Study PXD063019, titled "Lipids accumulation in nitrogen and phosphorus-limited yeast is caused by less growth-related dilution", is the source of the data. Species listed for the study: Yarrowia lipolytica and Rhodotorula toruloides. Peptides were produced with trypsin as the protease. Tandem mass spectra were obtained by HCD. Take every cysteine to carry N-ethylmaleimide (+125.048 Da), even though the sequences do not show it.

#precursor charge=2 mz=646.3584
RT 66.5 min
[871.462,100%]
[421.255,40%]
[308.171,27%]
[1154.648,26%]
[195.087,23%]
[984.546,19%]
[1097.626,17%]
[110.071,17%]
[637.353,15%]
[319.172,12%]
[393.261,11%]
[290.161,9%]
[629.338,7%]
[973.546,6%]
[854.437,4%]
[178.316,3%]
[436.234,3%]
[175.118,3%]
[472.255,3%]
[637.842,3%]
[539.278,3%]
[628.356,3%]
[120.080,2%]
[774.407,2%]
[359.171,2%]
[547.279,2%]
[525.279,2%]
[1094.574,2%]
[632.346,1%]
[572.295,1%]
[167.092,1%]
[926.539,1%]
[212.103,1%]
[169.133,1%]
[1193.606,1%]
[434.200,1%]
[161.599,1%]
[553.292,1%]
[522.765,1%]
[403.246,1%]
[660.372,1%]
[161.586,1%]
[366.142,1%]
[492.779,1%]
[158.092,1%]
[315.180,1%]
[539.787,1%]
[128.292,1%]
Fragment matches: 175.12 (y1 +R), 319.17 (y3 +SG), 434.20 (y4 +D), 547.28 (y5 +L), 660.37 (y6 +L), 774.41 (y7 +N), 871.46 (y8 +P), 436.23 (y8^2), 984.55 (y9 +I), 492.78 (y9^2), 1097.63 (y10 +L), 1154.65 (y11 +G), 195.09 (b2 +HG), 308.17 (b3 +L), 421.26 (b4 +I), 632.35 (b6 +PN), 973.55 (b9 +LLD), 158.09 (y1-NH3), 854.44 (y8-NH3), 290.16 (b3-H2O), 403.25 (b4-H2O), 167.09 (a2), 393.26 (a4), 637.35 (p-H2O^2), 637.84 (p-NH3^2), 212.10 (int(PN)), 110.07 (imm. H)
Likeliest peptide: HGLIPNLLDSGR
ID confidence: very strong
Alternative assignments: -
Modified residues: none | Elemental formula: C56H94N18O17 | Monoisotopic mass: 1290.7044 Da | Mass error: -1.7 ppm | Share of listed intensity explained: 90% | Bonds covered: 10 of 11 | Precursor neutral mass: 1290.702 Da